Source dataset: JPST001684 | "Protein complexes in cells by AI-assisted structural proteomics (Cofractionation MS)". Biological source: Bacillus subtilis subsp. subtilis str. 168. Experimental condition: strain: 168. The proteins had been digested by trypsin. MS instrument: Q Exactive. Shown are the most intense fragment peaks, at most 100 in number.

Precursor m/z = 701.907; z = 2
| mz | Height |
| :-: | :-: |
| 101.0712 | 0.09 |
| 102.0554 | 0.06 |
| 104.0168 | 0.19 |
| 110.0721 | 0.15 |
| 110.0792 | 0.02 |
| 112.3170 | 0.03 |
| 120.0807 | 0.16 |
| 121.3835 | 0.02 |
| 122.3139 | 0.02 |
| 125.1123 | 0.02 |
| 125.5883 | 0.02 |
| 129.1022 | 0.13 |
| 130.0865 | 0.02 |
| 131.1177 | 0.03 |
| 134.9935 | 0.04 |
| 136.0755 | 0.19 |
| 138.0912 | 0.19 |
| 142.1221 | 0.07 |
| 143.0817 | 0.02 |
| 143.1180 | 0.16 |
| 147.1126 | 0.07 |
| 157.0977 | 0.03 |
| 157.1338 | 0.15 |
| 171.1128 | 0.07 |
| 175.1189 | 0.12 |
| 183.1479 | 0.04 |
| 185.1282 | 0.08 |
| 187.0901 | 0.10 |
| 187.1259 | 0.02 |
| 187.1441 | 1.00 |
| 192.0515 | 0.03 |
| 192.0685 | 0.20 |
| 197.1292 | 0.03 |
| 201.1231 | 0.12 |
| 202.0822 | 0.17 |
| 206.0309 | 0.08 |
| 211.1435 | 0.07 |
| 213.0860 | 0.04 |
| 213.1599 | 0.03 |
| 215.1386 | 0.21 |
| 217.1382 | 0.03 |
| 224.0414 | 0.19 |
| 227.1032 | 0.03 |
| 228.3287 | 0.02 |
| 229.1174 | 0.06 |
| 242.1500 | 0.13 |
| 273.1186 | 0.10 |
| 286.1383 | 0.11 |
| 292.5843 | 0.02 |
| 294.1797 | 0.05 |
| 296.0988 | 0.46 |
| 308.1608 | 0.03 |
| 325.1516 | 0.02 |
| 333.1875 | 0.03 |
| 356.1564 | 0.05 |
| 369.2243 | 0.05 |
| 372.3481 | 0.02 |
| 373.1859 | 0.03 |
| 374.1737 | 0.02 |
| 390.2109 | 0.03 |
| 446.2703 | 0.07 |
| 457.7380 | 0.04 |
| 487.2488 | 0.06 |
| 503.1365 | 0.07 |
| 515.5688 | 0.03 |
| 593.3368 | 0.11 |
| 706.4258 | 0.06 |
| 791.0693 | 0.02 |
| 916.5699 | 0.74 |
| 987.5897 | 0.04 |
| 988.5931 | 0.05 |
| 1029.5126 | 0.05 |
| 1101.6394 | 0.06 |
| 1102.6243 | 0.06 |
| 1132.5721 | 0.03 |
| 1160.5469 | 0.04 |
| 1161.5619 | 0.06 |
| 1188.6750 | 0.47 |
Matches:
1. TISNAPIIFISAR | 0.99
Chemical formula: C64H107N17O18
Intensity explained: 47%
Backbone bonds with an ion: 9 of 12
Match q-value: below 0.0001
Protein match: Uncharacterized transcriptional regulatory protein YvcP (yvcP, O06978)
Taxon: Bacillus subtilis
Precursor neutral mass: 1401.799 Da
Order not shown by the fragments: T1-I2, P6-I7, S11-A12
Interpreted peaks:
immonium F	120.0807
y1	175.1189
int(PI-CO)	183.1479
a2	187.1441
b2-H2O	197.1292
int(IS)	201.1231
int(SN)	202.0822
int(PI)	211.1435
b2	215.1386
int(SNA)	273.1186
y3	333.1875
y4	446.2703
b5	487.2488
y5	593.3368
y6	706.4258
y8	916.5699
y9	987.5897
y10	1101.6394
y11	1188.6750